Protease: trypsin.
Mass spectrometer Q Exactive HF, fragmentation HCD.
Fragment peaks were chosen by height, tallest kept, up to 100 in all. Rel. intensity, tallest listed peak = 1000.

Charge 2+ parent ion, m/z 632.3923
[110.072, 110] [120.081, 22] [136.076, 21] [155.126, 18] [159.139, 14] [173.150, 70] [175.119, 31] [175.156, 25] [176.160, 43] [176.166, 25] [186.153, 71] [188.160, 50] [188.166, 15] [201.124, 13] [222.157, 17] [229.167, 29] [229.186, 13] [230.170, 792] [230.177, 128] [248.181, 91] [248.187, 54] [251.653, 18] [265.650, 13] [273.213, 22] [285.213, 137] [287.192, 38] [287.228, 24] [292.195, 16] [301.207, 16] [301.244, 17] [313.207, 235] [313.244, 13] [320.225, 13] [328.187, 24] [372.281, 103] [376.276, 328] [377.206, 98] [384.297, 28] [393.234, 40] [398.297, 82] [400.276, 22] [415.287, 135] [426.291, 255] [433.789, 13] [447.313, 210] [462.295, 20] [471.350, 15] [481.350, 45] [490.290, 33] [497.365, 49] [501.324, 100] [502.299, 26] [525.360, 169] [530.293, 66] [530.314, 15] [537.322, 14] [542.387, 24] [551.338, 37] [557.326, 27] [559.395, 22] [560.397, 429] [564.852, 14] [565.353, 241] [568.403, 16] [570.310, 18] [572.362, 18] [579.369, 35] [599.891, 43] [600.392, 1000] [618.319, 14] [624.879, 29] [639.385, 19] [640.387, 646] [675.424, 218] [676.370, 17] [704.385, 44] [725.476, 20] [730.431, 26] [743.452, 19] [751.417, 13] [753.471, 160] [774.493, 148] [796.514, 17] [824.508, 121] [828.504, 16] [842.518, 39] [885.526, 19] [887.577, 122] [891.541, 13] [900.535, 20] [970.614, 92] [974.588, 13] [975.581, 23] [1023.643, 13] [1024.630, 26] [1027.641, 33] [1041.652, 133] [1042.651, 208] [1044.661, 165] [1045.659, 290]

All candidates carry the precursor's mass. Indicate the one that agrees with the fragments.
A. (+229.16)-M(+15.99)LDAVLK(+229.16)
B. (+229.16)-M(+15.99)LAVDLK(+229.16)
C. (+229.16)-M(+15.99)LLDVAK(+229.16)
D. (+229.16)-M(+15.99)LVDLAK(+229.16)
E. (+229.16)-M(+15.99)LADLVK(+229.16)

D - (+229.16)-M(+15.99)LVDLAK(+229.16). How many b and y ions match? 5 for A, 5 for B, 6 for C, 9 for D and 5 for E.

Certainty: very strong, 99%
Fragment matches:
- whole tag, 230.170
- y1, 376.276
- b1, 377.206
- b2-CH4SO, 426.291
- y2, 447.313
- a2, 462.295
- b2, 490.290
- b3-CH4SO, 525.360
- y3-H2O, 542.387
- y3, 560.397
- prec-CH4SO++, 600.392
- b4-CH4SO, 640.387
- y4, 675.424
- b4, 704.385
- b5-CH4SO, 753.471
- y5, 774.493
- b6-CH4SO, 824.508
- y6, 887.577